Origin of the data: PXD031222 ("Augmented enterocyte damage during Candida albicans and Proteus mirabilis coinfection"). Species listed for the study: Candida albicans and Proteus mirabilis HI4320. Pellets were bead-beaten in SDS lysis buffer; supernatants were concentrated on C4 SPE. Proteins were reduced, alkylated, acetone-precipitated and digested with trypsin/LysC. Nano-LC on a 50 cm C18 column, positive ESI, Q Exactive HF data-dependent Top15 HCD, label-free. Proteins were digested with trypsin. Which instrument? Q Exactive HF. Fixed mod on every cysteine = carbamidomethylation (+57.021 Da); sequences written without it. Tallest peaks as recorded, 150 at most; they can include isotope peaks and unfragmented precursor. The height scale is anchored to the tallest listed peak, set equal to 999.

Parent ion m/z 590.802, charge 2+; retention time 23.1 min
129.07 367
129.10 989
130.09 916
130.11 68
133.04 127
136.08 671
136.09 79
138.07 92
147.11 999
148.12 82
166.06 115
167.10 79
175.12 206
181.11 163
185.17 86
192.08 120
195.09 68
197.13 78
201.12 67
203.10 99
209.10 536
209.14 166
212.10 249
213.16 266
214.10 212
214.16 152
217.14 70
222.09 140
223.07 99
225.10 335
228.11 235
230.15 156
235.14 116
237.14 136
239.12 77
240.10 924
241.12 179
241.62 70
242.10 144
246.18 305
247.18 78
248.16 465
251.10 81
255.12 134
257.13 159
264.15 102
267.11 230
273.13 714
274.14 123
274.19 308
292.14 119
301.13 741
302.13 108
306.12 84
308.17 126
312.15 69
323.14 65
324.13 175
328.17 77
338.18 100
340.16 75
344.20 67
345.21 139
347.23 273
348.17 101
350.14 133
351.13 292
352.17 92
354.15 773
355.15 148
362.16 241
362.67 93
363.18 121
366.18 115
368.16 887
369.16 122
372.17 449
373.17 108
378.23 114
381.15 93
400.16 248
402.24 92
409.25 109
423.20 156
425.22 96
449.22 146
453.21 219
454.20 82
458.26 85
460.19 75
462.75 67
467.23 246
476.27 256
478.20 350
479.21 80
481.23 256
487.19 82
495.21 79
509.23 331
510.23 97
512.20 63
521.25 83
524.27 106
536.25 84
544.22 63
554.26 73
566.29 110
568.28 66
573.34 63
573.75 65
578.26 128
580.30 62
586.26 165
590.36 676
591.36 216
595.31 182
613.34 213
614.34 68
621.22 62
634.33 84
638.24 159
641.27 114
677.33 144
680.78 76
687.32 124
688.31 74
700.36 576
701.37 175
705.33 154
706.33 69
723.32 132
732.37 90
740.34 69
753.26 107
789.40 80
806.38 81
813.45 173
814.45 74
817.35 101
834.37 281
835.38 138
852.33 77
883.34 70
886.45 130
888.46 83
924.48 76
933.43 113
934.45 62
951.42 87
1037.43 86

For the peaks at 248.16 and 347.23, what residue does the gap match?
gap=99.07; residue=valine (V); residue mass=99.07

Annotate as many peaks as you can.
y1-H2O+	129.10
y1-NH3+	130.09
y1-H2O+ isotope	130.11
y1+	147.11
y1+ isotope	148.12
a2+	212.10
b2-H2O+	222.09
b2-NH3+	223.07
y2-H2O+	230.15
b2+	240.10
y2+	248.16
int. LSH	338.18
a3+	340.16
y3+	347.23
int. HEV-H2O	348.17
b3-NH3+	351.13
int. HEV	366.18
b3+	368.16
b3+ isotope	369.16
int. SHEV	453.21
y4-H2O+	458.26
y8-NH3++	462.75
b8++	467.23
y4+	476.27
b5+	568.28
b6-H2O+	687.32
b6-NH3+	688.31
y6+	700.36
y6+ isotope	701.37
b6+	705.33
b6+ isotope	706.33
a7+	806.38
y7+	813.45
y7+ isotope	814.45
b7-NH3+	817.35
b7+	834.37
b7+ isotope	835.38
y8-NH3+	924.48

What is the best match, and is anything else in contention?
1) (pyro)-QQQLSHEVTK (0.99)